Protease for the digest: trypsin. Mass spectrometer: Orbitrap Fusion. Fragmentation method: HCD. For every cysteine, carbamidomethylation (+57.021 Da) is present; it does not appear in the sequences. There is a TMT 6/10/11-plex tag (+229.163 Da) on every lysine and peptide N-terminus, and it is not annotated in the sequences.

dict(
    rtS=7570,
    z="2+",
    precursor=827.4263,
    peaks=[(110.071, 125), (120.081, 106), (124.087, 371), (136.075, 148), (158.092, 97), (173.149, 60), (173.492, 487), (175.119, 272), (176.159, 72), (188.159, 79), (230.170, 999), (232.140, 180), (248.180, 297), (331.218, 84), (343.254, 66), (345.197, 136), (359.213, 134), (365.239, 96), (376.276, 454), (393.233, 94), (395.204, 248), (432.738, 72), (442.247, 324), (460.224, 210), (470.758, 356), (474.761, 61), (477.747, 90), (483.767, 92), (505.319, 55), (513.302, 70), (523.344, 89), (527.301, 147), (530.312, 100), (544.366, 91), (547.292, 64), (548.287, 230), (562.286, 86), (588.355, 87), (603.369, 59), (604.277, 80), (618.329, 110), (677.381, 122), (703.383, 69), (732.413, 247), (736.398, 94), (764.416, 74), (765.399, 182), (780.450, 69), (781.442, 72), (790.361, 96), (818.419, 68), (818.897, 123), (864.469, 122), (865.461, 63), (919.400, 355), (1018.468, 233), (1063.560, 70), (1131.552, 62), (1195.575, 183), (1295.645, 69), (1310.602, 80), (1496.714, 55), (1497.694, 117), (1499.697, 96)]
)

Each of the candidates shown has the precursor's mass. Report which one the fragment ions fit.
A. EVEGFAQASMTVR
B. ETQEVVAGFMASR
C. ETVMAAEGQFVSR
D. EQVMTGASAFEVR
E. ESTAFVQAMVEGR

Selected: E, ESTAFVQAMVEGR.

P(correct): 0.99
Annotated peaks: 120.081 [immonium F]; 158.092 [y1-NH3]; 175.119 [y1]; 230.170 [whole tag]; 232.140 [y2]; 331.218 [a1]; 359.213 [b1]; 547.292 [b3]; 618.329 [b4]; 765.399 [b5]; 818.419 [precursor-H2O^2]; 864.469 [b6]; 1063.560 [b8]; 1295.645 [y12]
Probable second peptide in the scan: DDGSWEVIEGYR (2+, m/z 827.90): 395.204 [y3]; 460.224 [b2]; 604.277 [b4]; 736.398 [y6]; 790.361 [b5]; 919.400 [b6]; 1018.468 [b7]; 1131.552 [b8]; 1195.575 [y10]; 1310.602 [y11]